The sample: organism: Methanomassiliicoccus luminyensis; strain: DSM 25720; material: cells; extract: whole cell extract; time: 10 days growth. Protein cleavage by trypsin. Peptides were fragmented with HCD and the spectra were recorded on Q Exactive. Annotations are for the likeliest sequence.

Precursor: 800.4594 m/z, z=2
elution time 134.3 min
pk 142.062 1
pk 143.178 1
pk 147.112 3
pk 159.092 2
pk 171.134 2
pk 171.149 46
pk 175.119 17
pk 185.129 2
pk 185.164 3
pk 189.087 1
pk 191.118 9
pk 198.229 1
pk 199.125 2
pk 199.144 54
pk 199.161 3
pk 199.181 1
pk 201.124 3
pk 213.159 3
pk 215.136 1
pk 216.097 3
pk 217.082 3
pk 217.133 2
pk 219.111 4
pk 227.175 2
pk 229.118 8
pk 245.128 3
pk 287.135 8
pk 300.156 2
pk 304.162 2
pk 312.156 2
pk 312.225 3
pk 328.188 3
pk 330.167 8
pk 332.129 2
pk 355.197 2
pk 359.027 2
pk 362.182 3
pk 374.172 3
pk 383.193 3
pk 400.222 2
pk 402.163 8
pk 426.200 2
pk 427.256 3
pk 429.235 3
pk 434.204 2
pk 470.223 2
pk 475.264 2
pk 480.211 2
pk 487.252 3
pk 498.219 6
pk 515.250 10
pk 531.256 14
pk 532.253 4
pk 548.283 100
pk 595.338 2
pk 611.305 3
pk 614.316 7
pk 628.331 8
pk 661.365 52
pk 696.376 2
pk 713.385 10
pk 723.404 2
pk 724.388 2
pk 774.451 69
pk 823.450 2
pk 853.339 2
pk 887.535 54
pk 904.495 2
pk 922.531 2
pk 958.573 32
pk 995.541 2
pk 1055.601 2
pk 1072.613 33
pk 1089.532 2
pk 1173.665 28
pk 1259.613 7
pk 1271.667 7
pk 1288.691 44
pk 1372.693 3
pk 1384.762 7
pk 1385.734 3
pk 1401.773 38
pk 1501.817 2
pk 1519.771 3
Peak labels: 171.149 a2; 175.119 y1; 185.129 int. AL; 185.164 int. VL-28; 189.087 int. DT-28; 199.144 b2; 199.181 int. LL-28; 201.124 int. LD-28; 213.159 int. VL; 216.097 int. TN; 217.082 int. DT; 217.133 int. PF-28; 227.175 int. LL; 229.118 int. LD; 245.128 int. PF; 287.135 y2-17; 304.162 y2; 312.156 int. LDT-18; 312.225 b3; 328.188 int. VLD; 330.167 int. LDT; 374.172 int. PFE; 400.222 int. TNAL; 402.163 int. DTNA; 427.256 b4; 429.235 int. VLDT; 434.204 y3-17; 487.252 int. LPFE; 531.256 y4-17; 548.283 y4; 661.365 y5; 713.385 b7; 774.451 y6; 887.535 y7; 922.531 b9-17; 958.573 y8; 1072.613 y9; 1173.665 y10; 1271.667 y11-17; 1288.691 y11; 1401.773 y12
Interpretation: VVLDTNALLLPFER
P(correct): 0.99
PTMs: none
Formula: C74H122N18O21
Calculated monoisotopic mass: 1598.9032 Da
Error: +0.7 ppm
Matched intensity: 83%
Cleavages seen: 11 of 13
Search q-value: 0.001
Order not fixed by the main ion series: P11-F12